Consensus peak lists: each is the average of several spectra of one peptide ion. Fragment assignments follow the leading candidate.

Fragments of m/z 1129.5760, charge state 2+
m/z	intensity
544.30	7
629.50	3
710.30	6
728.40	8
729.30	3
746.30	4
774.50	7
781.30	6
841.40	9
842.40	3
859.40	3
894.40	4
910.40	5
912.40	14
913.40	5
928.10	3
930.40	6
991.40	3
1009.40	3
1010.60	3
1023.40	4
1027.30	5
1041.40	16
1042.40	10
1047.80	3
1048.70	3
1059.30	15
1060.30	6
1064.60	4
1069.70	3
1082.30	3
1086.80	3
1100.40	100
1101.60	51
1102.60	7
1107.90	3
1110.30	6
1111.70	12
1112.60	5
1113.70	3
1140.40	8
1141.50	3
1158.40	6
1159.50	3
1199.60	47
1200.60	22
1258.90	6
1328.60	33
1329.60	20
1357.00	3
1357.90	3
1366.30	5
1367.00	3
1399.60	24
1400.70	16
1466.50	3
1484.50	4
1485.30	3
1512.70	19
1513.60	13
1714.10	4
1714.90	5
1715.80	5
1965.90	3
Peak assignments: 544.30 = y(4); 774.50 = y(6); 1100.40 = y(9); 1199.60 = y(10); 1328.60 = y(11); 1399.60 = y(12); 1512.70 = y(13); 746.30 = b(7); 859.40 = b(8); 930.40 = b(9); 1059.30 = b(10); 1158.40 = b(11); 1484.50 = b(14); 1714.90 = b(16); 728.40 = b(7)-H2O; 841.40 = b(8)-H2O; 912.40 = b(9)-H2O; 1041.40 = b(10)-H2O; 1140.40 = b(11)-H2O; 729.30 = b(7)-H2O M+1; 842.40 = b(8)-H2O M+1; 913.40 = b(9)-H2O M+1; 1042.40 = b(10)-H2O M+1; 1060.30 = b(10) M+1; 1101.60 = y(9) M+1; 1141.50 = b(11)-H2O M+1; 1159.50 = b(11) M+1; 1200.60 = y(10) M+1; 1329.60 = y(11) M+1; 1400.70 = y(12) M+1; 1485.30 = b(14) M+1; 1513.60 = y(13) M+1; 1715.80 = b(16) M+1
Proposed peptides:
#1 ETLAMTVLAEVPTQMVSYFK [90%]
Formula: C102H164N22O31S2 | Monoisotopic mass: 2257.1374 Da | From protein: Copine-1 (Cpne1, D4A1R8) | Protein positions: 494-513 | Residues whose order the peaks leave open: E1-V7, P12-Q14, M15-V16, S17-K20

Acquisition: The sample is from Rattus norvegicus. The fragments were produced by CID. Fragment masses are of low resolution, good to about 0.5 m/z.